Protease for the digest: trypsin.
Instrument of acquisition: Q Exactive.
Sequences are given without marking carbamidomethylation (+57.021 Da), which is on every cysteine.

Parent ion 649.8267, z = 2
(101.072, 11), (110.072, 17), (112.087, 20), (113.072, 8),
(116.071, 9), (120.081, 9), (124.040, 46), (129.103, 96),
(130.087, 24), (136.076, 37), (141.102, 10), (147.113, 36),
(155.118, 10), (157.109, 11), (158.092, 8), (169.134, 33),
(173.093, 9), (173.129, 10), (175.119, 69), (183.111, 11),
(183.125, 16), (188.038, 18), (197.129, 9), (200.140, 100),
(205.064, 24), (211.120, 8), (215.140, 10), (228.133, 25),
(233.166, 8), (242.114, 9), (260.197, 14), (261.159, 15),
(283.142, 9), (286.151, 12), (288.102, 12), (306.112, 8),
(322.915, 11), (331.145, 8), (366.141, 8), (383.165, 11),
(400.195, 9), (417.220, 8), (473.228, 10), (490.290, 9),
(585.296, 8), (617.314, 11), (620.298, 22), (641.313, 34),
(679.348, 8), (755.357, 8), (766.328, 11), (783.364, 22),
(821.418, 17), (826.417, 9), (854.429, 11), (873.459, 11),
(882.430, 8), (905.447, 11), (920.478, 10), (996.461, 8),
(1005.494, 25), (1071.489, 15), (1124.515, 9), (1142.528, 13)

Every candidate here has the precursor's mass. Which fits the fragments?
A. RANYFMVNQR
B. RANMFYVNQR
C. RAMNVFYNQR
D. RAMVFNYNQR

Option B: RANMFYVNQR.

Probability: 0.99
Ion assignments: 101.072 is immonium Q, 112.087 is immonium R-NH3, 120.081 is immonium F, 136.076 is immonium Y, 157.109 is y1-H2O, 158.092 is y1-NH3, 175.119 is y1, 211.120 is b2-NH3, 286.151 is y2-NH3, 400.195 is y3-NH3, 417.220 is y3, 473.228 is b4, 620.298 is b5, 641.313 is precursor-NH3^2, 679.348 is y5, 766.328 is b6-NH3, 783.364 is b6, 826.417 is y6, 854.429 is a7, 882.430 is b7, 996.461 is b8, 1071.489 is y8, 1124.515 is b9, 1142.528 is y9